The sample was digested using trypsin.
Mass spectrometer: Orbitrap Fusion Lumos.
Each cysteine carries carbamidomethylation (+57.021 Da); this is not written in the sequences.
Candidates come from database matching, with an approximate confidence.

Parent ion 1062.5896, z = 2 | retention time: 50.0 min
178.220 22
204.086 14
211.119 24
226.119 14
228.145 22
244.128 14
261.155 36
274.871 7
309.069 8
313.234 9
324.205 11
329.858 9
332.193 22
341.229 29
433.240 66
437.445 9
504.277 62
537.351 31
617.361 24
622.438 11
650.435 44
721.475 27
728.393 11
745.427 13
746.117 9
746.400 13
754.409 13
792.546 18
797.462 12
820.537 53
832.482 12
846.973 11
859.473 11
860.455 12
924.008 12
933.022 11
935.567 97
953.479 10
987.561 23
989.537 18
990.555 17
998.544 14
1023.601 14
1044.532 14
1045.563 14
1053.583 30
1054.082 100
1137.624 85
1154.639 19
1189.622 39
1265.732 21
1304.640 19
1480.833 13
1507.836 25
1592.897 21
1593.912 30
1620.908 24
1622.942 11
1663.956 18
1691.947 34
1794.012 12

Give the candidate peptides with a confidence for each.
1. ARIPVIAVDSDKNQLATANK (high, 99%)

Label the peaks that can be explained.
b2-17 (211.119), b2 (228.145), y2-17 (244.128), y2 (261.155), a3 (313.234), b3-17 (324.205), y3 (332.193), b3 (341.229), y4 (433.240), y5 (504.277), b5 (537.351), y6 (617.361), a6 (622.438), b6 (650.435), b7 (721.475), y7-17 (728.393), y7 (745.427), b14(2+) (754.409), a8 (792.546), b8 (820.537), y8 (859.473), b18-17(2+) (924.008), b9 (935.567), y9 (987.561), b19(2+) (989.537), prec-18(2+) (1053.583), prec-17(2+) (1054.082), b11 (1137.624), y11 (1189.622), b12 (1265.732), y12 (1304.640), b14 (1507.836), b15 (1620.908), a16 (1663.956), b16 (1691.947)

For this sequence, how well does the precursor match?
Error in ppm: -2.5 (calculated m/z 1062.5922).